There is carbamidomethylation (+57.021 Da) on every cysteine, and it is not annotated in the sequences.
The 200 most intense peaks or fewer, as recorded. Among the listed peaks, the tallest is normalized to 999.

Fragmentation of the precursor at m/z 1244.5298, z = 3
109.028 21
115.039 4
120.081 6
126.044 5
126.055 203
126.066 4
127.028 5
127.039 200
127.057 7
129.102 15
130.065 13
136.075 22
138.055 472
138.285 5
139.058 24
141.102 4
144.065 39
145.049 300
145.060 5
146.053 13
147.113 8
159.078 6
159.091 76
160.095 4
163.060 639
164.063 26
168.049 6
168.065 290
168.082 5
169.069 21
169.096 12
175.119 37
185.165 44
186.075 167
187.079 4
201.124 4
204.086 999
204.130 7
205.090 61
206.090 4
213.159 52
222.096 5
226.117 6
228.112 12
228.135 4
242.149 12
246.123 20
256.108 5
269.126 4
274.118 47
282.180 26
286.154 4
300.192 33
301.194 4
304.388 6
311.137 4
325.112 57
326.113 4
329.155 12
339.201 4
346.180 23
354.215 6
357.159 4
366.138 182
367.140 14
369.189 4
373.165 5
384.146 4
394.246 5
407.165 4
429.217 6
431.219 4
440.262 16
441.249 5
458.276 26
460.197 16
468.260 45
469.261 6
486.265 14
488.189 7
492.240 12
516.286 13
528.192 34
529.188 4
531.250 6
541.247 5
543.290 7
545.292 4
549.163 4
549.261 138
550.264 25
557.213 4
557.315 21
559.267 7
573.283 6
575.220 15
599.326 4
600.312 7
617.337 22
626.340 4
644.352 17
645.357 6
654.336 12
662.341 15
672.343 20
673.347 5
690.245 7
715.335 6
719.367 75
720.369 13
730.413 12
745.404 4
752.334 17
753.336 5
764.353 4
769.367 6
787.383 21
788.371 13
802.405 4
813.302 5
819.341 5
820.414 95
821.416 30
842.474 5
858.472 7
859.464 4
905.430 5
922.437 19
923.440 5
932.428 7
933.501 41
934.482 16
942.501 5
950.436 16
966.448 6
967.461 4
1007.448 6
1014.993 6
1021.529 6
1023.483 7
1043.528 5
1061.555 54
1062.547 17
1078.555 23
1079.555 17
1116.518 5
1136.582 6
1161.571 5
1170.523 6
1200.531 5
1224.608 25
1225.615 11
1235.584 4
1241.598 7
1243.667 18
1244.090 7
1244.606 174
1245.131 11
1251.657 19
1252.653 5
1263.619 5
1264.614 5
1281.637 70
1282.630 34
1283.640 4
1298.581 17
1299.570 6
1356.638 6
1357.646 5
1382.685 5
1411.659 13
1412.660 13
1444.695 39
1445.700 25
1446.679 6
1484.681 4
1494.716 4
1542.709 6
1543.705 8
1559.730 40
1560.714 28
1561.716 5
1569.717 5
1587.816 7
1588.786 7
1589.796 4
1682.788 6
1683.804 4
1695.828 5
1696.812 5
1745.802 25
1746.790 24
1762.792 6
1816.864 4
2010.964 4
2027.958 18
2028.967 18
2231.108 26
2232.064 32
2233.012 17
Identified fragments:
  175.119 y1
  346.180 y3
  516.286 y5
  617.337 y6
  730.413 y7
  1078.555 y10
  213.159 b2
  300.192 b3
  486.265 b4
  672.343 b5
  787.383 b6
  950.436 b7
  1298.581 b10
  1411.659 b11
  329.155 y3-NH3
  1061.555 y10-NH3
  1224.608 y11-NH3
  282.180 b3-H2O
  468.260 b4-H2O
  654.336 b5-H2O
  185.165 a2
  458.276 a4
  644.352 a5
  922.437 a7
  138.055 oxonium HexNAc fragment
  144.065 oxonium HexNAc fragment
  168.065 oxonium HexNAc-2H2O
  186.075 oxonium HexNAc-H2O
  204.086 oxonium HexNAc
  366.138 oxonium HexHexNAc
  528.192 oxonium Hex2HexNAc
  2027.958 Y0
  2231.108 Y1
  201.124 internal LS
  228.135 internal GIG
  242.149 internal QI
  246.123 internal SW-CO
  256.108 internal SW-H2O
  274.118 internal SW
  373.165 internal WW
  460.197 internal SWW
  488.189 internal WWD
  573.283 internal LSWW
  575.220 internal SWWD
  136.075 imm. Y
  159.091 imm. W
  139.058 oxonium HexNAc fragment M+1
  160.095 imm. W M+1
  169.069 oxonium HexNAc-2H2O M+1
  187.079 oxonium HexNAc-H2O M+1
  205.090 oxonium HexNAc M+1
  301.194 b3 M+1
  367.140 oxonium HexHexNAc M+1
  469.261 b4-H2O M+1
  645.357 a5 M+1
  673.347 b5 M+1
  923.440 a7 M+1
  1079.555 y10 M+1
  1225.615 y11-NH3 M+1
  1412.660 b11 M+1
  2028.967 Y0 M+1
Top candidate: VLSWWDYGYQITGIGN[Glycan:HexNAc2Hex8]R selected as M+1 (prob. 0.90)
Molecular formula: C159H240N26O76 | Share of listed intensity explained: 51% | Cleavages seen: 11 of 16 | Neutral mass: 3730.568 Da (M+1 peak) | Stretches of unproven order: V1-L2, G8-Q10, G13-I14, G15-N16

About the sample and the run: Sample source (organism): Prorocentrum donghaiense. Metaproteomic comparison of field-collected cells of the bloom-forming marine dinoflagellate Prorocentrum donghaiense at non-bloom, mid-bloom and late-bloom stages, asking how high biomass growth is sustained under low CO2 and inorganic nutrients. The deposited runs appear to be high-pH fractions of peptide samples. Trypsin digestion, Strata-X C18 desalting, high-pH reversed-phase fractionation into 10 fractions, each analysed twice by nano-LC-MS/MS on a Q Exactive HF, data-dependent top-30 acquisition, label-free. Recorded for this sample: material: cells (field phytoplankton); setting: coastal sea, dinoflagellate bloom area; extract: tryptic peptides, high-pH reversed-phase fraction. Protease for the digest: trypsin. These are HCD spectra acquired on Q Exactive HF.